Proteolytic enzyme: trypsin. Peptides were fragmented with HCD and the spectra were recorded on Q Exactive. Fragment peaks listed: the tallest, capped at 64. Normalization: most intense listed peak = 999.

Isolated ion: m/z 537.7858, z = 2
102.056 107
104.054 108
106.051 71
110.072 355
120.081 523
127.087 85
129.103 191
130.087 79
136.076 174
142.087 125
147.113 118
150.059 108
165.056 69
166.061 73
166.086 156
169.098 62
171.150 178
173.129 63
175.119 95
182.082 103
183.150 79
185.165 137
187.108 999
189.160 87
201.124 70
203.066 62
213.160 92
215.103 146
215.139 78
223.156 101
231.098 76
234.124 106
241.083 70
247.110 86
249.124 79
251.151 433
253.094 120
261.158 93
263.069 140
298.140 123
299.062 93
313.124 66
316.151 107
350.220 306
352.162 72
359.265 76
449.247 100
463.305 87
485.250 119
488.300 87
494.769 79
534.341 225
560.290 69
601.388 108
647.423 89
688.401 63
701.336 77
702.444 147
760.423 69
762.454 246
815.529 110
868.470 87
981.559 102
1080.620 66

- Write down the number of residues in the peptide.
  The peptide is 9 residues long.

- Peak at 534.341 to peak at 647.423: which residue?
  Taking the difference yields 113.082, in agreement with leucine or isoleucine (L/I), residue mass 113.084.

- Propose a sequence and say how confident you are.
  {"LHVLALDM[Oxidation]F": 0.99}

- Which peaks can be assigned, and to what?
  166.086 [y1], 313.124 [y2], 251.151 [b2], 350.220 [b3], 463.305 [b4], 534.341 [b5], 647.423 [b6], 762.454 [b7], 249.124 [y2-CH4SO], 760.423 [y7-CH4SO], 223.156 [a2], 104.054 [M immonium], 110.072 [H immonium], 120.081 [F immonium]

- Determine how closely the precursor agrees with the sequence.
  The mass error is -0.8 ppm, as the calculated m/z is 537.7863.

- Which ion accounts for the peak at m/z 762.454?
  The signal at m/z 762.454 is annotated b7: the first 7 residues (LHVLALD), charge 1+.